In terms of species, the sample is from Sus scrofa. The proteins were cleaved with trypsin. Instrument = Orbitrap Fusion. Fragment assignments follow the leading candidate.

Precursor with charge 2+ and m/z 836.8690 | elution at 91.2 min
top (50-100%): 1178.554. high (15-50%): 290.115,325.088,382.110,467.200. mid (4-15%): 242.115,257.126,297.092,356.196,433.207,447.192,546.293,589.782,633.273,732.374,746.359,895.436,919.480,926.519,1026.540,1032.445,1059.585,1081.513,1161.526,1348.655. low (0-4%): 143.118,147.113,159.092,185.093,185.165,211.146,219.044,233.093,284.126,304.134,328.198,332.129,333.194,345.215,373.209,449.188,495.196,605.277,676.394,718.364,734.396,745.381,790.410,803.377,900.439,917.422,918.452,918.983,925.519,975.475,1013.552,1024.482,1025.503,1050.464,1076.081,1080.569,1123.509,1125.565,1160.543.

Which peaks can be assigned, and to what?
147.113 -> y1 +K, 433.207 -> y4 +GND, 546.293 -> y5 +L, 732.374 -> y6 +W, 895.436 -> y7 +Y, 1024.482 -> y8 +E, 1081.513 -> y9 +G, 1178.554 -> y10 +P, 589.782 -> y10^2+, 1348.655 -> y12 +GI, 325.088 -> b2 +YC[+58.0055], 382.110 -> b3 +G, 495.196 -> b4 +I, 1160.543 -> y10-H2O, 1161.526 -> y10-NH3, 297.092 -> a2, 467.200 -> a4, 211.146 -> int IP, 219.044 -> int C[+58.0055]G, 284.126 -> int PGE, 332.129 -> int C[+58.0055]GI, 447.192 -> int PGEY, 633.273 -> int PGEYW, 746.359 -> int PGEYWL, 159.092 -> immonium W

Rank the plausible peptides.
YC[+58.0055]GIPGEYWLGNDK (confident)

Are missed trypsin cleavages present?
The peptide contains none.